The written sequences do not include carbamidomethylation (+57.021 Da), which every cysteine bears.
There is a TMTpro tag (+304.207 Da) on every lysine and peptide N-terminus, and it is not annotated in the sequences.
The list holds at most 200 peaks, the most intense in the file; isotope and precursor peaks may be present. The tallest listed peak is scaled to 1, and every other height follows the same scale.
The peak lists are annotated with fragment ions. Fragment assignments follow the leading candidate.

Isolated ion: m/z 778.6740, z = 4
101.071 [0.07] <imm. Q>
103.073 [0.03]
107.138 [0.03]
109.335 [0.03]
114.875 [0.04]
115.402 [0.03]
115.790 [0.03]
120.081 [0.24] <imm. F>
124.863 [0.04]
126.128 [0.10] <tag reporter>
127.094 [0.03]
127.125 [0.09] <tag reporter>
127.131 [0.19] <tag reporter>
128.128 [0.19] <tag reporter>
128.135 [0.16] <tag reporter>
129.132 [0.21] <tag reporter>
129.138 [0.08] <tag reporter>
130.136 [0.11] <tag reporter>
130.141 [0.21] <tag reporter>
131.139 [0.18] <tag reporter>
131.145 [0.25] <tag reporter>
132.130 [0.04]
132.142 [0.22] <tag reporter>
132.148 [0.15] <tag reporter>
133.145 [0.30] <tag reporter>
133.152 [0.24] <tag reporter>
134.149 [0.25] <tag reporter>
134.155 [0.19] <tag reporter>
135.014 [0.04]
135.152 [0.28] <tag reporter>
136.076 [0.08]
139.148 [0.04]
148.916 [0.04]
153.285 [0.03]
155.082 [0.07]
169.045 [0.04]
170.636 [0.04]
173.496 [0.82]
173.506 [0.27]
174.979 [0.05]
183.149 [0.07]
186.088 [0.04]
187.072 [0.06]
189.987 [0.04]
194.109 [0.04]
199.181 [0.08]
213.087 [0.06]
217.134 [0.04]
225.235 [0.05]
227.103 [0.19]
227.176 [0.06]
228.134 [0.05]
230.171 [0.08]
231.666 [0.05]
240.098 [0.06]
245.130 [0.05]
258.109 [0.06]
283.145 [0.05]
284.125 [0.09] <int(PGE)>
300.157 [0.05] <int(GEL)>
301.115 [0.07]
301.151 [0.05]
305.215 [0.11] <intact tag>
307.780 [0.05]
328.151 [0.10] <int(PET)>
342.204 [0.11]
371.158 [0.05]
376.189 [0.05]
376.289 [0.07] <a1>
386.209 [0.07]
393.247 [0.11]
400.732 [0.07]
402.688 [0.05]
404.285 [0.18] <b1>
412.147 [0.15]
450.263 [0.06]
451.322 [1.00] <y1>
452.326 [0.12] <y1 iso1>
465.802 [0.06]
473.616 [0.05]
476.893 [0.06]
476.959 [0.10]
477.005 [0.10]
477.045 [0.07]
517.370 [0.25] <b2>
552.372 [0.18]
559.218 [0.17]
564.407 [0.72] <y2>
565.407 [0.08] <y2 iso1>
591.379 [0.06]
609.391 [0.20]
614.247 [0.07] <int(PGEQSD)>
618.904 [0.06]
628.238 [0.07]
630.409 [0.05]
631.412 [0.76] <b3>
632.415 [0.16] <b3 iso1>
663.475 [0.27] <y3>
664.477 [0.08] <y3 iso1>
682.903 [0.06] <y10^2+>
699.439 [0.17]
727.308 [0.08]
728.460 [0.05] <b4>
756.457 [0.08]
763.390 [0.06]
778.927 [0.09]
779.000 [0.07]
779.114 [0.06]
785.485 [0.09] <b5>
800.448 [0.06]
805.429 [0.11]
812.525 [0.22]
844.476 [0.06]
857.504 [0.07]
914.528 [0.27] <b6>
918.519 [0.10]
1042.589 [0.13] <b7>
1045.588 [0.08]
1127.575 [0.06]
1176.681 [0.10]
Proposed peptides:
#1 VINPGEQSDGELGFPETSSSLVLK 0.90
Precursor mass error: +1.2 ppm
Explained intensity: 56%
Measured neutral mass: 3110.667 Da
Stretches of unproven order: S8-F14, P15-L21

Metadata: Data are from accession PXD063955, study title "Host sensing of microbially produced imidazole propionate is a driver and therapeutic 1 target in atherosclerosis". The sample under study is from Mus musculus. Proteins were cut into peptides with trypsin. Fragmentation was carried out by HCD, with Orbitrap Fusion as the instrument.